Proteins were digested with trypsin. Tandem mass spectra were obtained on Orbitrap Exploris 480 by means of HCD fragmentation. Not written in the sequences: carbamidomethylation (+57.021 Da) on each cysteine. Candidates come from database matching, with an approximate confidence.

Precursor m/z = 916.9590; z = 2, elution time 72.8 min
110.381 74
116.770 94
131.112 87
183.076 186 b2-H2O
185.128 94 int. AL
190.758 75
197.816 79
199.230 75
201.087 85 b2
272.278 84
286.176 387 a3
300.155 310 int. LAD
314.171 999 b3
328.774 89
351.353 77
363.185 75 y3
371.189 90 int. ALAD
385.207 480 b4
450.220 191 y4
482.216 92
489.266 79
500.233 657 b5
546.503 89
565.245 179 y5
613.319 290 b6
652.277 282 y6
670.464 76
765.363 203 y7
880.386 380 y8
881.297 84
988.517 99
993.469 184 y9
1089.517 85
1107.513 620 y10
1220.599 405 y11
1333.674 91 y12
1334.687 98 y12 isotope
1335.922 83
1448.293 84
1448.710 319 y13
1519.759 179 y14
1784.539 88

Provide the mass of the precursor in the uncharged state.
(m/z − 1.00728) × 2 = 1831.903 Da.

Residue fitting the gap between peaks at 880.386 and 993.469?
The step is 113.083; leucine or isoleucine (L/I) has residue mass 113.084 and matches it.

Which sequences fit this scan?
- [Acetyl]-SALADLINLDLSDSSEK (prob. 0.99)

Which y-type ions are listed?
y3, y4, y5, y6, y7, y8, y9, y10, y11, y12, y13 and y14.

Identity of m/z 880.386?
Identity of m/z 880.386: y8 - the last 8 residues (DLSDSSEK), charge 1+.

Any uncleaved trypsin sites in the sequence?
The peptide contains none.

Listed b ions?
b2, b3, b4, b5 and b6.